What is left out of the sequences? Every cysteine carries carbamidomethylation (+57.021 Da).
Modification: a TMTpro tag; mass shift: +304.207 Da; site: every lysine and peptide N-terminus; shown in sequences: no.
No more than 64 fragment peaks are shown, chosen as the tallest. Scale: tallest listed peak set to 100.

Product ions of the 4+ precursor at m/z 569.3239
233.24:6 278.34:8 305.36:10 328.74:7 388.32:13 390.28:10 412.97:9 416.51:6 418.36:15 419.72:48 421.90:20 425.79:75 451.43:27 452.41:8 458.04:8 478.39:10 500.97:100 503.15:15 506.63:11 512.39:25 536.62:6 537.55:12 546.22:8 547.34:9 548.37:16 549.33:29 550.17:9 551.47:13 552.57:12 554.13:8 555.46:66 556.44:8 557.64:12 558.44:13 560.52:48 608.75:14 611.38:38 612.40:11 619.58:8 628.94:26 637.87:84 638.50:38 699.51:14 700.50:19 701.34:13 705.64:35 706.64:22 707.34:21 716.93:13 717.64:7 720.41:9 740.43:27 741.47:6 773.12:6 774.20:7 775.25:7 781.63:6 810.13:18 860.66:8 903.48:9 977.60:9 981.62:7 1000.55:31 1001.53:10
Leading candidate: IHTGEKPYECK, 0.50; alternatively LHTGEKPYECK, 0.50
I/L variants: identical fragment masses.
Measured neutral mass: 2273.266 Da
Explained peaks, taking the likeliest candidate: y5 2+ 500.97, b6 2+ 637.87, b6 3+ 425.79, b2 555.46, y2 611.38, y5 1000.55, y1 451.43, y3 740.43, b6-H2O 2+ 628.94, b5 2+ 421.90, y8 2+ 810.13, b1 418.36, y6 2+ 716.93, y2 isotope 612.40, y5 isotope 1001.53, a1 390.28, b5-H2O 2+ 412.97, y4 903.48, y1 isotope 452.41, y9 2+ 860.66, b2 isotope 556.44, b2 2+ 278.34, b3 2+ 328.74, y7 2+ 781.63, y3 isotope 741.47

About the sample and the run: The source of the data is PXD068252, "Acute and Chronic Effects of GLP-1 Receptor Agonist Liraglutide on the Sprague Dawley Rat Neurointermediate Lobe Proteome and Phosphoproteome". The biological material was derived from Rattus norvegicus. Study of how the GLP-1 receptor agonist liraglutide changes the proteome and phosphoproteome of the rat neurointermediate lobe of the pituitary. Male and female rats received liraglutide or saline vehicle, either once (4 h) or daily for 14 days. Samples were TMT-labelled, pooled and fractionated. The protease here was trypsin. Acquisition details: instrument Orbitrap Fusion Lumos, fragmentation CID. Fragment tolerance: 0.5 m/z.